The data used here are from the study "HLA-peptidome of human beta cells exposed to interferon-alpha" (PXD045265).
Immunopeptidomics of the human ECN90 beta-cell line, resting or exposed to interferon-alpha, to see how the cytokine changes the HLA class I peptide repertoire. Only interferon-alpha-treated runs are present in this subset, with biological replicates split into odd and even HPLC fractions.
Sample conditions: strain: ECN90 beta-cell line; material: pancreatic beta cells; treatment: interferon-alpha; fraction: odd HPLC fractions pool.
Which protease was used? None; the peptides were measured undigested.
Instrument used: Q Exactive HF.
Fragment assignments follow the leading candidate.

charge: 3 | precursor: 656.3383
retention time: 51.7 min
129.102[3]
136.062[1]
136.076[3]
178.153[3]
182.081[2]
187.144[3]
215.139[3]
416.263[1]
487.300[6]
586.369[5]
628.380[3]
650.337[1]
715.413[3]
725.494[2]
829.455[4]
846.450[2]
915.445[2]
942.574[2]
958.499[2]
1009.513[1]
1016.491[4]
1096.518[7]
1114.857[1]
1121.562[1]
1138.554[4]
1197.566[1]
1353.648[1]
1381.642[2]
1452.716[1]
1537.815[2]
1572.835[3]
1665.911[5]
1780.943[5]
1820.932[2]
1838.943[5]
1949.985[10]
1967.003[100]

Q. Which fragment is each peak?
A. 136.076 = imm Y | 416.263 = y3+ | 487.300 = y4+ | 586.369 = y5+ | 650.337 = parent-H2O+++ | 715.413 = y6+ | 829.455 = y7+ | 846.450 = b7+ | 958.499 = y8+ | 1009.513 = b8+ | 1121.562 = y9+ | 1138.554 = b9+ | 1353.648 = a11+ | 1381.642 = b11+ | 1665.911 = y13+ | 1780.943 = y14+ | 1820.932 = b15+ | 1967.003 = parent+

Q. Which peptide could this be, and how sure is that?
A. ADDFRLKYENEVALRQ
Chance of being right: 0.99

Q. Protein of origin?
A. Keratin, type I cytoskeletal 10 (KRT10, P13645), residues 231 to 246.

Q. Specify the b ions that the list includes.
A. b7, b8, b9, b11 and b15.